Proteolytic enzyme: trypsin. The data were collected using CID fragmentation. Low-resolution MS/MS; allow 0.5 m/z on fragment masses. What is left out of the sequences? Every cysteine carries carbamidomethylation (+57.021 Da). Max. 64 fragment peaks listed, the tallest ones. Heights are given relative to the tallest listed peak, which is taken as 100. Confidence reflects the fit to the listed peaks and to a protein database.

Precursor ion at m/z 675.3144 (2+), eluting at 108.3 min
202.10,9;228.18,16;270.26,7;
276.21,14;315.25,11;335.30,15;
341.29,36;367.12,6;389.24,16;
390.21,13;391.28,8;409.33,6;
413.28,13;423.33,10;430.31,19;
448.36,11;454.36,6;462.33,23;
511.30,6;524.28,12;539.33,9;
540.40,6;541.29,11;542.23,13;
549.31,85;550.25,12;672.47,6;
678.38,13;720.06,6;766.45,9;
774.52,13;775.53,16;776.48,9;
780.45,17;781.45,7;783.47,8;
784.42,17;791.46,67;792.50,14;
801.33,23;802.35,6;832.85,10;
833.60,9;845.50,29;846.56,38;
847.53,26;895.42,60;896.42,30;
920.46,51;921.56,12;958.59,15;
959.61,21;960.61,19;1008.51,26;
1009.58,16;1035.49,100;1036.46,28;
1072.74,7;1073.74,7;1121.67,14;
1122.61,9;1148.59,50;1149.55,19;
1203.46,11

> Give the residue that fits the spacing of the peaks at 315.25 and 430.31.
It works out to 115.06, which fits aspartate (D) (residue mass 115.03).

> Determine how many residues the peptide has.
Residues: 11.

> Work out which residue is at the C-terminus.
Lysine [K].

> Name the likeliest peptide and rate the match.
SNLDELESWEK [confident]

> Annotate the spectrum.
276.21 = y2+ | 462.33 = y3+ | 549.31 = y4+ | 678.38 = y5+ | 791.46 = y6+ | 920.46 = y7+ | 1035.49 = y8+ | 1148.59 = y9+ | 202.10 = b2+ | 315.25 = b3+ | 430.31 = b4+ | 672.47 = b6+ | 801.33 = b7+ | 1203.46 = b10+ | 413.28 = b4-NH3+ | 541.29 = b5-H2O+ | 542.23 = b5-NH3+ | 783.47 = b7-H2O+ | 784.42 = b7-NH3+ | 550.25 = y4+ M+1 | 792.50 = y6+ M+1 | 802.35 = b7+ M+1 | 921.56 = y7+ M+1 | 1036.46 = y8+ M+1 | 1149.55 = y9+ M+1

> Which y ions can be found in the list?
y2, y3, y4, y5, y6, y7, y8 and y9.